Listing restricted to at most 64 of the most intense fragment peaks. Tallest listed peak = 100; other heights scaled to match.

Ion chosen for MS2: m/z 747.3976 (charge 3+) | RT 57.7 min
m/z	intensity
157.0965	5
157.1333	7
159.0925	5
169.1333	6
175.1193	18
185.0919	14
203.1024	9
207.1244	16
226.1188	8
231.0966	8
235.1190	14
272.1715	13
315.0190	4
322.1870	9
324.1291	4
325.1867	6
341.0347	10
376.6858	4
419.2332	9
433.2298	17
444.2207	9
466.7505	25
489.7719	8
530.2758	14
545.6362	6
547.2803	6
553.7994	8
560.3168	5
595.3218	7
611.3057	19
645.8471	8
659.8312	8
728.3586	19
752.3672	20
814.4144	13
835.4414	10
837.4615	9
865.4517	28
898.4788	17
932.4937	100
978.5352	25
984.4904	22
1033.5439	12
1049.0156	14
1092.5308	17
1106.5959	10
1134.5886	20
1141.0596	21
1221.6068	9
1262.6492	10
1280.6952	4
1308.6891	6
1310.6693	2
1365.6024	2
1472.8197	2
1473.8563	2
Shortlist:
#1 TEGRPPNILQTTPQNTGFLR - confident, 99%
Elemental formula: C97H158N30O31; Monoisotopic mass: 2239.1709 Da; Precursor error: +0.0 ppm; Matched intensity: 55%; Bond coverage: 10 of 19; Species: Mus musculus
Fragment annotation: 175.1193 [y1], 835.4414 [y7], 932.4937 [y8], 466.7505 [y8^2], 1033.5439 [y9], 1134.5886 [y10], 1262.6492 [y11], 231.0966 [b2], 444.2207 [b4], 752.3672 [b7], 376.6858 [b7^2], 865.4517 [b8], 433.2298 [b8^2], 978.5352 [b9], 489.7719 [b9^2], 1106.5959 [b10], 553.7994 [b10^2], 1308.6891 [b12], 595.3218 [b11-H2O^2], 645.8471 [b12-H2O^2], 203.1024 [a2], 837.4615 [a8], 1280.6952 [a12], 226.1188 [internal PQ], 325.1867 [internal PNI]
Probable second peptide in the scan: REMLPGTLHGEPHPSEGPWGTPREDMAPLNLSAR, 5+, precursor 747.97. Ions: 530.2758 [b4], 560.3168 [y5], 898.4788 [b8], 1221.6068 [b11]

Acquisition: Organism(s): Mus musculus. Conditions of this sample: material: nuclear extract; extract: GFP-trap immunoprecipitate. The enzyme used for digestion was trypsin. Instrument: Q Exactive HF-X (fragmentation by HCD).